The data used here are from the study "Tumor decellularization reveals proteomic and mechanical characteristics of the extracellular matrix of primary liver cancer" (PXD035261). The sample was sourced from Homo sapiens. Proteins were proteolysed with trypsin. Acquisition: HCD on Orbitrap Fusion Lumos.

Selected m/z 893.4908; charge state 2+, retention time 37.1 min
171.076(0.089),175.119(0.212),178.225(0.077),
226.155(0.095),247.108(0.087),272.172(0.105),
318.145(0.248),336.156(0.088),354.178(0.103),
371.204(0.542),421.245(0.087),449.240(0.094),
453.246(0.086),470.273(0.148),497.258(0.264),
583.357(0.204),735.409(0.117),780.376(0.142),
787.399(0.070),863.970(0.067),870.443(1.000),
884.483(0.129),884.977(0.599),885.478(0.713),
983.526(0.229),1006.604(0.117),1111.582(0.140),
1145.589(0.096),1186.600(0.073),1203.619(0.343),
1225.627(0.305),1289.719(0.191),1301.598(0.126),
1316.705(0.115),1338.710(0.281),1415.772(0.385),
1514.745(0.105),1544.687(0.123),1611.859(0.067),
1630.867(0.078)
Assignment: RVDVIPVNLPGEHGQR [90%]
Modified residues: none; Chemical formula: C77H128N26O23; Theoretical neutral mass: 1784.9646 Da; Error: +1.4 ppm; Share of listed intensity explained: 54%; Cleavages seen: 6 of 15; From protein: Fibronectin (FN1, P02751); Species: Homo sapiens; Termini: one end was not made by the enzyme; Order taken from the database: R1-D3, P6-L9, P10-E12, H13-Q15
Peak labels:
y1	175.119
b3-NH3	354.178
b3	371.204
b4-NH3	453.246
b4	470.273
y4	497.258
b5	583.357
y7	780.376
prec-H2O²⁺	884.483
prec-NH3²⁺	884.977
prec-NH3²⁺+i	885.478
b9	1006.604
y11-NH3	1186.600
y11	1203.619
b12	1289.719
y12	1316.705
y13	1415.772
b15	1611.859